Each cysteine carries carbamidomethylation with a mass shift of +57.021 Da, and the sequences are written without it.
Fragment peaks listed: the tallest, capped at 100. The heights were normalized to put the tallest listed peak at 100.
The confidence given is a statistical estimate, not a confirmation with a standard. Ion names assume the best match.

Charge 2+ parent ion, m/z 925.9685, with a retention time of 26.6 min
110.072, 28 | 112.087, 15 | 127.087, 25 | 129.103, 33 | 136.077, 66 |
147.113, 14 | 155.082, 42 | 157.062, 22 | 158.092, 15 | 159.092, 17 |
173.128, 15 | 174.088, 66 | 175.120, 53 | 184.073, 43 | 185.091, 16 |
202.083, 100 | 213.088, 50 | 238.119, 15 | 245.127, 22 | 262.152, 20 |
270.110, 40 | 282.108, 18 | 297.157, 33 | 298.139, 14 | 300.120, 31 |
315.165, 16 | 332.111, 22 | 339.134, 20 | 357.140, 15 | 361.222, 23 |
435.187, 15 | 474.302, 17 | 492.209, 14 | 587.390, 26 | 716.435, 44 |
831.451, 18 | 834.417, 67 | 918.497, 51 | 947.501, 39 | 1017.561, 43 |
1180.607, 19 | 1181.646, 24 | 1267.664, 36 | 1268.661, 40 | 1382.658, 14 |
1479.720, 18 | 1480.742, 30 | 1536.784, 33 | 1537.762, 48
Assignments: 175.120: y1 +R, 262.152: y2 +S, 361.222: y3 +V, 474.302: y4 +I, 587.390: y5 +I, 716.435: y6 +E, 831.451: y7 +D, 918.497: y8 +S, 1017.561: y9 +V, 1180.607: y10 +Y, 1267.664: y11 +S, 1382.658: y12 +D, 1479.720: y13 +P, 1536.784: y14 +G, 202.083: b2 +NS, 315.165: b3 +I, 158.092: y1-NH3, 245.127: y2-NH3, 184.073: b2-H2O, 297.157: b3-H2O, 298.139: b3-NH3, 174.088: a2, 127.087: GP-CO internal, 155.082: GP internal, 185.091: PD-CO internal, 213.088: PD internal, 270.110: GPD internal, 282.108: PDS-H2O internal, 300.120: PDS internal, 332.111: SDE internal, 357.140: GPDS internal, 112.087: Imm-R-NH3, 136.077: Imm-Y, 1268.661: y11 M+1
Assignment: NSIGPDSYVSDEIIVSR, 0.99
Modifications: none
Mass error: +9.0 ppm
Share of listed intensity explained: 73%
Bond coverage: 15 of 16
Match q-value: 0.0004
Precursor neutral mass: 1849.922 Da
Residues whose order the peaks leave open: N1-S2

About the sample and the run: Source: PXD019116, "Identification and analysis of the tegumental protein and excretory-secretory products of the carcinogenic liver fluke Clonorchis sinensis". The study's record names Rattus norvegicus and Clonorchis sinensis. Sample details: time: adult stage. enzyme=trypsin. Acquired on LTQ Orbitrap Elite.